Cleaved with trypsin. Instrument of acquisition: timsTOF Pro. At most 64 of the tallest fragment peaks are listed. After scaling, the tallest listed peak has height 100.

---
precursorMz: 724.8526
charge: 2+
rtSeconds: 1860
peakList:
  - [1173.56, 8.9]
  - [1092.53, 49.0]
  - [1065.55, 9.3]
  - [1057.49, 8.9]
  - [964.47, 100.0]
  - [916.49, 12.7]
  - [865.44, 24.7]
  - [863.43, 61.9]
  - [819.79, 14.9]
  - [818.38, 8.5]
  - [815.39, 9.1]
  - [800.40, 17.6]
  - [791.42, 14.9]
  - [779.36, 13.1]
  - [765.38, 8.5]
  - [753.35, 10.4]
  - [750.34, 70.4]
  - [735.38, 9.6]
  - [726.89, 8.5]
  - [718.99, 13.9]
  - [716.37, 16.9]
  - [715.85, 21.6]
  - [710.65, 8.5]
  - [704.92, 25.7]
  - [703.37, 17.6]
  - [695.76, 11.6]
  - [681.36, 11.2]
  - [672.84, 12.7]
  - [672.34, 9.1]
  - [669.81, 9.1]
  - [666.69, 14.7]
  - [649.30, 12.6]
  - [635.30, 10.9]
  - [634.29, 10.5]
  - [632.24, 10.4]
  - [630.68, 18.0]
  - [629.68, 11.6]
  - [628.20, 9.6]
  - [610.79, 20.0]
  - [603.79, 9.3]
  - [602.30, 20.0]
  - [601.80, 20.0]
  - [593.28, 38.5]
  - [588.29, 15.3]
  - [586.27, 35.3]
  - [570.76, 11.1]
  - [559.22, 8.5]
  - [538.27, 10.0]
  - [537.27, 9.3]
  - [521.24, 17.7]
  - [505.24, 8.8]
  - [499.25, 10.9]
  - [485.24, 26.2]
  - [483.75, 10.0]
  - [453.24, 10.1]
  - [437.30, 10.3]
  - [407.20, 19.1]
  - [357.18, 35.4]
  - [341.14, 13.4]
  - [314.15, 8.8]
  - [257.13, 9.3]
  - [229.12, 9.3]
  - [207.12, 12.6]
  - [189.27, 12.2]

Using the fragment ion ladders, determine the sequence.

Precursor at m/z 724.8526 and 2+, hence neutral mass 1447.691 Da.

From a start of water plus a proton (19.018), the y ions read from the C-terminal end:
y 407.20: +388.18 = an open gap
y 521.24: +114.04 = N
y 649.30: +128.06 = Q
y 750.34: +101.04 = T
y 863.43: +113.09 = L/I
y 964.47: +101.04 = T
y 1092.53: +128.06 = Q
Intact peptide (MH+) less the final y ion: 356.17 = an open gap

Starting from a proton (1.007), the b series reads from the N-terminus:
b2 229.12: +228.11 = possibly D + L/I, or E + V, or M + P (order not shown)
b3 357.18: +128.06 = Q
b4 485.24: +128.06 = Q
b5 586.27: +101.03 = T
b7 800.40: +214.13 = possibly L/I + T (order not shown)
b 1173.56: +373.16 = an open gap
The gap from the last b ion to the whole peptide (MH+, less water) is 257.13, which corresponds to possibly A + W, or E + K (order not shown)

Joining the ladders at b 1173.56 and y 407.20: 131.05 = M

These steps get as far as [228.11 Da]QQTLTQNM[257.13 Da], leaving the gaps open. Each L may be isoleucine.

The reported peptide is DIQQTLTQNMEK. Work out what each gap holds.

228.11 = DI (calculated 228.111)
257.13 = EK (calculated 257.138)
Peptide mass: 1447.698 Da (calculated).

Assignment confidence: 99%
Interpreted peaks: 229.12 is b2, 357.18 is b3, 407.20 is y3, 485.24 is b4, 521.24 is y4, 538.27 is y9-NH3^2+, 586.27 is b5, 601.80 is y10-H2O^2+, 602.30 is y10-NH3^2+, 610.79 is y10^2+, 649.30 is y5, 681.36 is b6-H2O, 715.85 is parent-H2O^2+, 750.34 is y6, 800.40 is b7, 863.43 is y7, 964.47 is y8, 1092.53 is y9, 1173.56 is b10